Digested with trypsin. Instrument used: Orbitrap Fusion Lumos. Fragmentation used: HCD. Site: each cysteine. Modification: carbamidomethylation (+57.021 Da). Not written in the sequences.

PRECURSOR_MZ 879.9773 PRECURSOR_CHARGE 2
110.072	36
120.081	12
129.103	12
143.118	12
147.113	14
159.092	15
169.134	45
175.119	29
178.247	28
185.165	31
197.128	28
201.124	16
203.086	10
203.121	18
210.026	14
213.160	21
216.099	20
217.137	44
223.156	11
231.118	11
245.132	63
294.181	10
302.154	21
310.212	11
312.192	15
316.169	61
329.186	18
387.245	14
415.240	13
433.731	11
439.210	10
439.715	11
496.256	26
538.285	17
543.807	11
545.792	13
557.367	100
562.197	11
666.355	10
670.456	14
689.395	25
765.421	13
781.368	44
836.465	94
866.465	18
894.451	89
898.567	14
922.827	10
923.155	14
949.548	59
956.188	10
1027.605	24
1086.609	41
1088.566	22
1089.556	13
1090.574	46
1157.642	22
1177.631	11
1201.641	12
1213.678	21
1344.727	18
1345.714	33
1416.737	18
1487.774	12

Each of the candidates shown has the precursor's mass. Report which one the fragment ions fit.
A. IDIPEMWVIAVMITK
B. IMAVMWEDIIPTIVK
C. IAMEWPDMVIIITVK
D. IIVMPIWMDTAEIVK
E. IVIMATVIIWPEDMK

Option B. Count of matched b and y ions: 1 for A, 10 for B, 2 for C, 1 for D and 2 for E.

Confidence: 99%
Explained peaks:
129.103: y1-H2O
147.113: y1
159.092: immonium W
217.137: a2
245.132: b2
294.181: int(IPT-H2O)
302.154: int(MAV)
312.192: int(IPT)
316.169: b3
387.245: a4
415.240: b4
557.367: y5
562.197: int(MWED)
670.456: y6
898.567: y8
1027.605: y9
1213.678: y10
1344.727: y11